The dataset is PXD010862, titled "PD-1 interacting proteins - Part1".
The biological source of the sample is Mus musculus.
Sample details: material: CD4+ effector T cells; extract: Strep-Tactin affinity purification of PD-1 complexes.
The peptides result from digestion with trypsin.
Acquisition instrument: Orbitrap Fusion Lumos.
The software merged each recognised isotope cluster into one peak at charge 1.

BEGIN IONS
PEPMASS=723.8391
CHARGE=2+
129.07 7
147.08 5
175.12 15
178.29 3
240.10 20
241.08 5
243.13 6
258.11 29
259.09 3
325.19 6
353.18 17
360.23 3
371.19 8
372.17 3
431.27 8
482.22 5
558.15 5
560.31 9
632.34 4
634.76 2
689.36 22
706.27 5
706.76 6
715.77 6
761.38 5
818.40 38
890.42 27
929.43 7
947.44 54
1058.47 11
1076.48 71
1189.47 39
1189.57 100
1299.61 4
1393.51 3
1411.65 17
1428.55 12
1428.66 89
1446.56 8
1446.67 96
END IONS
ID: EQLEEEEEAK[Carbamidomethyl]R (prob. 0.75) / something else (prob. 0.25)
Measured neutral mass: 1445.664 Da
Ions assigned: 175.12 is y1 +R | 360.23 is y2 +K[Carbamidomethyl] | 431.27 is y3 +A | 560.31 is y4 +E | 689.36 is y5 +E | 818.40 is y6 +E | 947.44 is y7 +E | 1076.48 is y8 +E | 1189.57 is y9 +L | 258.11 is b2 +EQ | 371.19 is b3 +L | 929.43 is y7-H2O | 1058.47 is y8-H2O | 1299.61 is y10-H2O | 240.10 is b2-H2O | 241.08 is b2-NH3 | 353.18 is b3-H2O | 482.22 is b4-H2O | 1446.67 is precursor | 243.13 is internal-LE | 259.09 is internal-EE | 372.17 is internal-LEE